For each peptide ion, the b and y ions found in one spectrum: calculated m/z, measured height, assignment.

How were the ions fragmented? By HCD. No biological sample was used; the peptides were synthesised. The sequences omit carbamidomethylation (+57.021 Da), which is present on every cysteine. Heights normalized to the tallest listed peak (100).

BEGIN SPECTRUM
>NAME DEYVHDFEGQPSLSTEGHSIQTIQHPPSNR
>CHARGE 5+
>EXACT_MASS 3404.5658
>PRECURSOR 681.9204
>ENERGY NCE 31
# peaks
175.12  100% y1
245.08  11% b2
285.65  13% y5^2
354.18  8% y6^2
376.19  2% y3
408.14  4% b3
418.21  1% y7^2
473.25  6% y4
507.21  1% b4
518.21  3% b8^2
524.61  2% y14^3
570.30  22% y5
589.31  3% y10^2
601.30  3% y16^3
644.27  2% b5
645.85  2% y11^2
668.01  8% y18^3
676.96  1% b18^3
689.37  1% y12^2
697.02  11% y19^3
707.36  5% y6
729.37  26% y20^3
757.89  2% y13^2
759.33  9% b13^2
786.41  8% y14^2
835.42  4% y7
850.93  2% y15^2
853.37  1% b15^2
900.41  1% b24^3
901.45  2% y16^2
906.36  6% b7
944.97  1% y17^2
1035.41  9% b8
1092.43  5% b9
1093.55  2% y20^2
1177.61  2% y10
1220.49  4% b10
1290.69  1% y11
END SPECTRUM

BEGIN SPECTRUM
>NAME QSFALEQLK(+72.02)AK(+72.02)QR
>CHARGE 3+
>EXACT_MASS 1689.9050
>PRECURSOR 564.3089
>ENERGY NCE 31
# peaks
152.09  1% y2^2
175.12  35% y1
216.10  14% b2
252.15  8% y3^2
287.67  2% y4^2
303.18  13% y2
363.17  12% b3
387.73  18% y5^2
434.20  19% b4
444.27  12% y6^2
503.29  24% y3
547.29  32% b5
559.30  4% b9^2
574.33  100% y4
629.36  6% y9^2
676.33  11% b6
774.45  59% y5
804.39  6% b7
887.53  21% y6
1015.59  1% y7
1144.63  1% y8
1188.63  1% b10
1328.75  1% y10
END SPECTRUM

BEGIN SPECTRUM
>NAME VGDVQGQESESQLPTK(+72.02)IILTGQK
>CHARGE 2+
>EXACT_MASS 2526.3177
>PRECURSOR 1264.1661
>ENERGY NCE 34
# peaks
147.11  13% y1
272.12  38% b3
275.17  7% y2
332.19  28% y3
371.19  12% b4
433.24  44% y4
499.25  14% b5
546.32  47% y5
556.27  11% b6
659.41  53% y6
684.33  12% b7
772.49  21% y7
1116.48  7% b11
1170.71  100% y10
1283.79  17% y11
1357.62  10% b13
1498.88  14% y13
1714.96  14% y15
END SPECTRUM

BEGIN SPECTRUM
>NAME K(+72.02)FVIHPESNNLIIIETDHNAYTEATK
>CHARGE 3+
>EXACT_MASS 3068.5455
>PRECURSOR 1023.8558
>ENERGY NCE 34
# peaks
147.11  21% y1
248.16  29% y2
319.20  21% y3
348.19  57% b2
447.26  100% b3
448.24  5% y4
517.75  8% y9^2
549.29  19% y5
560.34  16% b4
562.79  12% b9^2
619.81  94% b10^2
625.79  4% y11^2
676.35  38% b11^2
690.31  4% y12^2
697.40  44% b5
712.35  13% y6
732.90  3% b12^2
746.85  7% y13^2
783.39  16% y7
803.39  3% y14^2
897.43  22% y8
923.50  5% b7
1010.53  5% b8
1018.54  9% b17^2
1034.49  26% y9
1074.03  4% y19^2
1124.57  18% b9
1144.09  2% b19^2
1149.52  11% y10
1179.61  3% b20^2
1187.08  12% y21^2
1238.62  44% b10
1250.56  24% y11
1255.61  5% y22^2
1351.70  40% b11
1379.61  30% y12
1464.78  25% b12
1492.69  29% y13
1577.87  9% b13
1605.78  30% y14
1690.95  4% b14
1718.86  6% y15
END SPECTRUM

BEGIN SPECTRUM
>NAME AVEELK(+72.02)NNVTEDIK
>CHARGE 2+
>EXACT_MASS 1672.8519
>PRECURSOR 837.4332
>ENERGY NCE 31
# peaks
147.11  83% y1
171.11  89% b2
260.20  95% y2
300.16  41% b3
375.22  24% y3
429.20  62% b4
504.27  28% y4
542.28  32% b5
566.80  28% y9^2
605.31  100% y5
623.34  13% y10^2
650.32  4% b11^2
704.38  23% y6
742.40  2% b6
818.43  32% y7
932.47  80% y8
1132.58  35% y9
1245.67  31% y10
1374.71  18% y11
1414.67  2% b12
1503.75  22% y12
END SPECTRUM

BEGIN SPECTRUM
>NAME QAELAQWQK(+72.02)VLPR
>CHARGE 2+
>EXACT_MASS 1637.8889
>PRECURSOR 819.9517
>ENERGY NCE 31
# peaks
175.12  67% y1
200.10  58% b2
272.17  100% y2
329.15  60% b3
385.26  58% y3
442.23  19% b4
484.32  20% y4
499.79  2% y7^2
513.27  37% b5
578.29  5% b9^2
641.33  3% b6
684.44  41% y5
720.40  1% y11^2
812.50  66% y6
827.40  2% b7
998.58  79% y7
1126.64  63% y8
1197.67  57% y9
1254.65  1% b10
1310.76  27% y10
1439.80  7% y11
1510.84  2% y12
END SPECTRUM

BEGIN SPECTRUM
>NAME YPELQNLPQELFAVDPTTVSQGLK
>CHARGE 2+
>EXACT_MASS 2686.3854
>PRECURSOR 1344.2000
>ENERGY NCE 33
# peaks
147.11  9% y1
261.12  9% b2
317.22  7% y3
390.17  15% b3
532.31  37% y5
631.31  16% b5
631.38  8% y6
732.43  7% y7
745.35  15% b6
858.44  27% b7
930.53  100% y9
1045.55  36% y10
1144.62  9% y11
1215.66  17% y12
1362.73  22% y13
1475.81  10% y14
1829.96  29% y17
END SPECTRUM

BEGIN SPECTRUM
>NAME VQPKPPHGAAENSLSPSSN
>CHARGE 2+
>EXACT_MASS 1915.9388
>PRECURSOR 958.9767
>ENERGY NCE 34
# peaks
133.06  9% y1
220.09  22% y2
228.13  27% b2
307.12  12% y3
404.18  100% y4
491.21  28% y5
550.33  3% b5
604.29  1% y6
613.82  2% b12^2
657.33  3% b13^2
732.84  1% y15^2
757.39  3% b15^2
784.45  4% b7
845.41  6% y17^2
912.51  2% b9
983.54  3% b10
1112.58  3% b11
1226.63  4% b12
1270.57  6% y13
1313.66  2% b13
1367.62  2% y14
1426.74  11% b14
1464.67  16% y15
1513.78  20% b15
1689.82  6% y17
END SPECTRUM

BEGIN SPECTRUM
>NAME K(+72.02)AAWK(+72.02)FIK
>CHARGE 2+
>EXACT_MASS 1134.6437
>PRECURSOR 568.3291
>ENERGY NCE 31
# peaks
147.11  47% y1
260.20  14% y2
272.16  63% b2
343.20  45% b3
407.27  32% y3
438.73  1% b6^2
495.28  1% b7^2
529.28  8% b4
607.38  20% y4
729.39  8% b5
793.46  25% y5
864.50  100% y6
876.46  4% b6
935.53  42% y7
END SPECTRUM

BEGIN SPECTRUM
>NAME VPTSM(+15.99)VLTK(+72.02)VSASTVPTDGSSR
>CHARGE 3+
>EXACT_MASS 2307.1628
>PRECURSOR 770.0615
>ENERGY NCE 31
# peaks
175.12  44% y1
197.13  9% b2
261.12  4% y5^2
262.15  8% y2
298.18  6% b3
360.17  35% y7^2
385.21  4% b4
406.20  18% y4
409.70  1% y8^2
521.23  3% y5
523.28  13% b9^2
532.24  12% b5
572.82  9% b10^2
582.78  3% y12^2
616.33  15% b11^2
622.28  5% y6
631.31  6% b6
632.31  3% y13^2
719.33  100% y7
732.37  2% y14^2
744.40  10% b7
818.40  21% y8
839.44  3% y16^2
845.44  27% b8
919.45  9% y9
962.49  2% y18^2
980.50  8% b19^2
1006.00  7% y19^2
1006.48  13% y10
1045.56  17% b9
1067.53  1% b21^2
1077.52  4% y11
1164.55  3% y12
1231.66  1% b11
1263.62  3% y13
1302.70  2% b12
END SPECTRUM